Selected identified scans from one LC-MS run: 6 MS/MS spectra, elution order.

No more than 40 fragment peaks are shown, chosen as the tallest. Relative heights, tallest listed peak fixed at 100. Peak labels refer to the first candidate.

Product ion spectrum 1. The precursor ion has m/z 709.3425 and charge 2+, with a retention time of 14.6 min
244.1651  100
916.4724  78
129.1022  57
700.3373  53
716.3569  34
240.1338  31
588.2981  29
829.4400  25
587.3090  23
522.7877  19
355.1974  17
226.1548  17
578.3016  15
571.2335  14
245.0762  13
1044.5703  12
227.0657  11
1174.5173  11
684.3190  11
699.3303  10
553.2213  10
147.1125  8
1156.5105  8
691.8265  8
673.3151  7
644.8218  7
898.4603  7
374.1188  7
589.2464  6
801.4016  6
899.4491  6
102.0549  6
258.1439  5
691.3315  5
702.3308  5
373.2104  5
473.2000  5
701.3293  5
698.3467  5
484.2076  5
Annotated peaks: 147.1125 -> y1, 244.1651 -> y2, 373.2104 -> y3, 588.2981 -> y5, 716.3569 -> y6, 829.4400 -> y7, 916.4724 -> y8, 1044.5703 -> y9, 522.7877 -> y9²⁺, 587.3090 -> y10²⁺, 644.8218 -> y11²⁺, 245.0762 -> b2, 374.1188 -> b3, 589.2464 -> b5, 702.3308 -> b6, 1174.5173 -> b10, 129.1022 -> y1-H2O, 226.1548 -> y2-H2O, 355.1974 -> y3-H2O, 698.3467 -> y6-H2O, 699.3303 -> y6-NH3, 898.4603 -> y8-H2O, 899.4491 -> y8-NH3, 578.3016 -> y10-H2O²⁺, 227.0657 -> b2-H2O, 484.2076 -> b4-H2O, 571.2335 -> b5-H2O, 684.3190 -> b6-H2O, 1156.5105 -> b10-H2O, 102.0549 -> a1, 700.3373 -> p-H2O²⁺, 240.1338 -> int EK-H2O, 258.1439 -> int EK, 473.2000 -> int QSQE
Peptide: EDEKSIQSQEPK
Conf.: 99%
Competing matches: nothing close

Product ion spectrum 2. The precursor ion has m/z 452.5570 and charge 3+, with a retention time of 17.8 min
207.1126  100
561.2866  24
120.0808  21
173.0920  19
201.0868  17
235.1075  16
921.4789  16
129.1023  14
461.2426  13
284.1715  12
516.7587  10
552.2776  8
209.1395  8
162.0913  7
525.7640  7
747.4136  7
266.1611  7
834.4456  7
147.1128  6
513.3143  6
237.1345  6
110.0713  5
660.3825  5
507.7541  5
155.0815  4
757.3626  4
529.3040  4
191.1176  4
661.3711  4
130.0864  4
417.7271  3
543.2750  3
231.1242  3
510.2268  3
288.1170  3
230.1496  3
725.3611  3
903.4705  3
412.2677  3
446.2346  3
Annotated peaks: 147.1128 -> y1, 284.1715 -> y2, 412.2677 -> y3, 513.3143 -> y4, 660.3825 -> y5, 747.4136 -> y6, 834.4456 -> y7, 417.7271 -> y7²⁺, 921.4789 -> y8, 461.2426 -> y8²⁺, 525.7640 -> y9²⁺, 561.2866 -> y10²⁺, 235.1075 -> b2, 129.1023 -> y1-H2O, 130.0864 -> y1-NH3, 266.1611 -> y2-H2O, 903.4705 -> y8-H2O, 516.7587 -> y9-H2O²⁺, 552.2776 -> y10-H2O²⁺, 207.1126 -> a2, 173.0920 -> int AE-CO, 201.0868 -> int AE, 230.1496 -> int TK, 288.1170 -> int AES, 110.0713 -> Imm-H, 120.0808 -> Imm-F
Peptide: SFAESSSFTKHK
Conf.: 99%
Competing matches: nothing close

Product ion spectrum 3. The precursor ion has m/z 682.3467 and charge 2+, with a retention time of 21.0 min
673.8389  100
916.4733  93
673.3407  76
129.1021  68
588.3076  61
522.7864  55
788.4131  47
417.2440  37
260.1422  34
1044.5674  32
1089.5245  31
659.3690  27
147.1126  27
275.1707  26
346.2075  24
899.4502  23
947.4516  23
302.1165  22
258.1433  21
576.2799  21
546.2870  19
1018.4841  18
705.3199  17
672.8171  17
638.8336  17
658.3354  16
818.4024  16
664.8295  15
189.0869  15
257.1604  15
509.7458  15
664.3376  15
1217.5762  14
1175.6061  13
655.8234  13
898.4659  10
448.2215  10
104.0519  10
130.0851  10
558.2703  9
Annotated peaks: 147.1126 -> y1, 275.1707 -> y2, 346.2075 -> y3, 417.2440 -> y4, 546.2870 -> y5, 659.3690 -> y6, 788.4131 -> y7, 916.4733 -> y8, 1044.5674 -> y9, 522.7864 -> y9²⁺, 1175.6061 -> y10, 588.3076 -> y10²⁺, 638.8336 -> y11²⁺, 189.0869 -> b2, 448.2215 -> b4, 576.2799 -> b5, 705.3199 -> b6, 818.4024 -> b7, 947.4516 -> b8, 1018.4841 -> b9, 509.7458 -> b9²⁺, 1089.5245 -> b10, 1217.5762 -> b11, 129.1021 -> y1-H2O, 130.0851 -> y1-NH3, 257.1604 -> y2-H2O, 258.1433 -> y2-NH3, 898.4659 -> y8-H2O, 899.4502 -> y8-NH3, 302.1165 -> b3-H2O, 558.2703 -> b5-H2O, 673.3407 -> p-H2O²⁺, 673.8389 -> p-NH3²⁺, 260.1422 -> int MK, 104.0519 -> Imm-M
Peptide: STMKQELEAAQK
Conf.: 99%
Competing matches: nothing close

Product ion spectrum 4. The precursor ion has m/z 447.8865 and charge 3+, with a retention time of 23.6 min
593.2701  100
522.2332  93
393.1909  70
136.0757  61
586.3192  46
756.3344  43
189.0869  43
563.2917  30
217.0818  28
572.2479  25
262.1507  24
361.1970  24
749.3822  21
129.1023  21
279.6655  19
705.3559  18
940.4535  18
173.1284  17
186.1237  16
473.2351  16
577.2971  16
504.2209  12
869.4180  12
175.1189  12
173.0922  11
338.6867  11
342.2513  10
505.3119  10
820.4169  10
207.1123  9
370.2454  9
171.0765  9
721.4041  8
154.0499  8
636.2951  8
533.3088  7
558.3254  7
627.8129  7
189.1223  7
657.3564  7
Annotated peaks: 175.1189 -> y1, 262.1507 -> y2, 393.1909 -> y3, 522.2332 -> y4, 593.2701 -> y5, 756.3344 -> y6, 869.4180 -> y7, 940.4535 -> y8, 563.2917 -> y10²⁺, 627.8129 -> y11²⁺, 217.0818 -> b2, 473.2351 -> b5, 586.3192 -> b6, 749.3822 -> b7, 820.4169 -> b8, 504.2209 -> y4-H2O, 189.0869 -> a2, 558.3254 -> a6, 186.1237 -> int GK, 370.2454 -> int GKAI, 136.0757 -> Imm-Y
Peptide: SEGKAIYAEMSR
Conf.: 99%
Competing matches: nothing close

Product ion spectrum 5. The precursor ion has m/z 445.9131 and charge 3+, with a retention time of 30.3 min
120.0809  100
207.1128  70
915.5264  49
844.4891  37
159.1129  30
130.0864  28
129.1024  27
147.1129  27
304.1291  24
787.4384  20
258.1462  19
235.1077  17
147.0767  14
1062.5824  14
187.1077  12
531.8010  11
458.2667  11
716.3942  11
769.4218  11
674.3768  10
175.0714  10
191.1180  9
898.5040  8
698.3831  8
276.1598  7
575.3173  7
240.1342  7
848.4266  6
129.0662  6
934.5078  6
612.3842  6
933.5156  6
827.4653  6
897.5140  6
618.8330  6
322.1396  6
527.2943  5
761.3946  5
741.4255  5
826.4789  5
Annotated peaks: 147.1129 -> y1, 674.3768 -> y5, 844.4891 -> y7, 915.5264 -> y8, 458.2667 -> y8²⁺, 531.8010 -> y9²⁺, 575.3173 -> y10²⁺, 618.8330 -> y11²⁺, 187.1077 -> b2, 129.1024 -> y1-H2O, 130.0864 -> y1-NH3, 258.1462 -> y2-H2O, 826.4789 -> y7-H2O, 827.4653 -> y7-NH3, 897.5140 -> y8-H2O, 898.5040 -> y8-NH3, 159.1129 -> a2, 129.0662 -> int AG, 147.0767 -> int SS-CO, 175.0714 -> int SS, 207.1128 -> int SF-CO, 235.1077 -> int SF, 304.1291 -> int SSF-H2O, 322.1396 -> int SSF, 120.0809 -> Imm-F
Peptide: VSSFAGIREIEK
Conf.: 99%
Competing matches: nothing close

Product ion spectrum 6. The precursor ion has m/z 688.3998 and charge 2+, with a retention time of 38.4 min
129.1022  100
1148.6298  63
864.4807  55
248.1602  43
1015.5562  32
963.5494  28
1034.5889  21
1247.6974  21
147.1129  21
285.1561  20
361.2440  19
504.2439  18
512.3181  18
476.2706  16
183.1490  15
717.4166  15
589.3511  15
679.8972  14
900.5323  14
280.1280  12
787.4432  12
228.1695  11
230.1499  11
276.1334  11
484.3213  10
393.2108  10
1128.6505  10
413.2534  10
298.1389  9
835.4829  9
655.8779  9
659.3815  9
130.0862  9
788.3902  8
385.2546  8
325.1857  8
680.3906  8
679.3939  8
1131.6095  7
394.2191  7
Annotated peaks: 147.1129 -> y1, 248.1602 -> y2, 361.2440 -> y3, 476.2706 -> y4, 589.3511 -> y5, 717.4166 -> y6, 864.4807 -> y7, 963.5494 -> y8, 1034.5889 -> y9, 1148.6298 -> y10, 1247.6974 -> y11, 228.1695 -> b2, 413.2534 -> b4, 512.3181 -> b5, 659.3815 -> b6, 787.4432 -> b7, 900.5323 -> b8, 1015.5562 -> b9, 1128.6505 -> b10, 129.1022 -> y1-H2O, 130.0862 -> y1-NH3, 230.1499 -> y2-H2O, 1131.6095 -> y10-NH3, 325.1857 -> b3-NH3, 385.2546 -> a4, 484.3213 -> a5, 679.3939 -> p-H2O²⁺, 276.1334 -> int FQ, 285.1561 -> int VNA, 504.2439 -> int FQLD
Peptide: KVNAVFQLDITK
Conf.: 99%
Competing matches: nothing close

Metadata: Experimental condition: run type: standard. Dissociation method: HCD. Sample: chemically synthesised peptides.